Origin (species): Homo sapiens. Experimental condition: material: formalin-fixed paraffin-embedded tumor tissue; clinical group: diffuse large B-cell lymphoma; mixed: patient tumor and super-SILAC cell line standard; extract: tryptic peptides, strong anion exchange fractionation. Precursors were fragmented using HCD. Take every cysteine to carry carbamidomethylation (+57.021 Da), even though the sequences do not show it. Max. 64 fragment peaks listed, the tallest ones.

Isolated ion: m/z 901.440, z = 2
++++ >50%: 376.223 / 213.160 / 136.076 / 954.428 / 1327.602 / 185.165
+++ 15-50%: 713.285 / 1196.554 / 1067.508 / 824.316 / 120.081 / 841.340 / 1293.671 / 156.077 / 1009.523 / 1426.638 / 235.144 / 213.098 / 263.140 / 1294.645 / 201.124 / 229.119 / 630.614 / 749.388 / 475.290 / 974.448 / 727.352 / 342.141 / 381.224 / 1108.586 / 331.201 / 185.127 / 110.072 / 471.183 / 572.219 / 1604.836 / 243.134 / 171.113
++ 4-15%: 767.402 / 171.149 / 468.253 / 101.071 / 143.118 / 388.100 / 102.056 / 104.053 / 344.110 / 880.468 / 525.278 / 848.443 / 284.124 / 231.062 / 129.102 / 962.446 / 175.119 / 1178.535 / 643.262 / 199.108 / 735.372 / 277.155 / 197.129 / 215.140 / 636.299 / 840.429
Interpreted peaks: y1 (156.077) | y2 (213.098) | y3 (342.141) | y4 (471.183) | y6 (713.285) | y7 (841.340) | y8 (954.428) | y9 (1067.508) | y10 (1196.554) | y11 (1327.602) | b2 (213.160) | b3 (376.223) | b4 (475.290) | b6 (735.372) | y7-NH3 (824.316) | y10-H2O (1178.535) | a2 (185.165) | internal-EL-CO (215.140) | internal-YV-CO (235.144) | internal-EL (243.134) | internal-YV (263.140) | internal-LY (277.155) | imm. Q (101.071) | imm. E (102.056) | imm. M (104.053) | imm. H (110.072) | imm. Y (136.076)
Interpretation: VLYVMELLQNQEEGH
Confidence: very strong, 99%
Lower-ranked matches: n/a
Mods: none
Monoisotopic mass: 1800.8716 Da
Explained intensity: 61%
Cleavages seen: 12 of 14
Stretches of unproven order: V1-L2, N10-Q11